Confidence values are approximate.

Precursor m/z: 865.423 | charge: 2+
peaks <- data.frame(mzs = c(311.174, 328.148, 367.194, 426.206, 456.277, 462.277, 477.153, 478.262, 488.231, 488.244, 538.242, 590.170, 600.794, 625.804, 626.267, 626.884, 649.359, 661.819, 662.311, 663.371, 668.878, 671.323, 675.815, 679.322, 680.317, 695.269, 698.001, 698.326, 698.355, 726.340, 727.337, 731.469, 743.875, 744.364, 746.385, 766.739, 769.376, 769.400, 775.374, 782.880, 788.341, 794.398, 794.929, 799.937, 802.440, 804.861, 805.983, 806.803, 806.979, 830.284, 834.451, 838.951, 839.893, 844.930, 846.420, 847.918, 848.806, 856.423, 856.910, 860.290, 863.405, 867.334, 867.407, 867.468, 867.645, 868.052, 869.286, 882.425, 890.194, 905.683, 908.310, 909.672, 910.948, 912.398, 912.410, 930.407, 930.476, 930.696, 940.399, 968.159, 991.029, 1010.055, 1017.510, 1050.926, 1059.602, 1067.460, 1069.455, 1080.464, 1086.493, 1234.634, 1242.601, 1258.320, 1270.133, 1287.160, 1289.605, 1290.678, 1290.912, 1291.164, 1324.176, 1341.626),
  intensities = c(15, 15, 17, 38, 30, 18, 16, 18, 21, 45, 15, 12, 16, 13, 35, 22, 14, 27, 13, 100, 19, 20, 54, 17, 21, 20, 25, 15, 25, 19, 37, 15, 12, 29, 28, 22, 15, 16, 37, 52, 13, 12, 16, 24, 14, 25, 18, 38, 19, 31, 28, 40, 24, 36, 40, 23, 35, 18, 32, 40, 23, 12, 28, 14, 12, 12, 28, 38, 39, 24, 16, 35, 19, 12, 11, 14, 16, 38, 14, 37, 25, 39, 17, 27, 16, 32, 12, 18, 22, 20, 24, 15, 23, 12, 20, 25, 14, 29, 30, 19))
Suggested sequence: [Acetyl]-TTKDPESEHPSVTLF
Confidence in the match: confident, 99%
Close rivals: -
PTMs: acetylation on the N-terminus | Theoretical neutral mass: 1728.8206 Da | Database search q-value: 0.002 | Protein match: Aminoacylase-1 (Acy1, Q99JW2) | Protein positions: 2-16 | Species: Mus musculus | Order not shown by the fragments: T1-K3, P5-E8, P10-S11
Matched peaks: 488.231 b4, 626.267 b11²⁺, 663.371 y6, 675.815 b12²⁺, 679.322 y12²⁺, 726.340 b13²⁺, 782.880 b14²⁺, 856.423 p-H2O²⁺, 856.910 p-NH3²⁺, 912.398 b8-H2O, 930.407 b8, 1067.460 b9, 1242.601 y11

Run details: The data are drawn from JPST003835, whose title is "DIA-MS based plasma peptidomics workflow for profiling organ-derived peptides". The biological material was derived from Mus musculus. Sample details: material: liver; extract: endogenous peptide extract. The spectra come from peptides that were not subjected to protease digestion. Acquisition instrument: timsTOF HT.